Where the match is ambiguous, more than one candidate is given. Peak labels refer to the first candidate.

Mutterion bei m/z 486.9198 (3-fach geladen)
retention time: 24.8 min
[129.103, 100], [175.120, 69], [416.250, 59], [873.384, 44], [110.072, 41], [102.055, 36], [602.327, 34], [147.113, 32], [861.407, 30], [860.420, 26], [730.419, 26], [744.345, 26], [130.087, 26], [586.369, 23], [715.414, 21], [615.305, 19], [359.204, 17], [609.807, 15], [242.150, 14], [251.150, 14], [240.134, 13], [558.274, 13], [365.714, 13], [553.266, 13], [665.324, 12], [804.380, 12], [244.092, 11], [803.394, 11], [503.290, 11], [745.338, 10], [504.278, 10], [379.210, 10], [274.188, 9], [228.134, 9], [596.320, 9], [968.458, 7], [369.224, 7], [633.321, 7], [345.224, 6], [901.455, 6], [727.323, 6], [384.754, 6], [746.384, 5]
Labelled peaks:
- 102.055: E immonium
- 129.103: y1-H2O
- 130.087: y1-NH3
- 147.113: y1
- 558.274: b4
- 586.369: y5
- 615.305: b5
- 715.414: y6
- 727.323: b6-NH3
- 744.345: b6
- 873.384: b7
Suggested sequence: SRWQGEEVPRSK
Match confidence: probable, 90%
Next best: none
PTMs: none; Backbone bonds with an ion: 5 of 11; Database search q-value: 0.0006; Organism: Mus musculus; Order not shown by the fragments: S1-Q4, V8-S11

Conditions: The sample is from Mus musculus. The sample: material: nuclear extract; extract: GFP-trap immunoprecipitate. Digestion: trypsin. Fragment spectra were generated by HCD and measured on Q Exactive HF-X.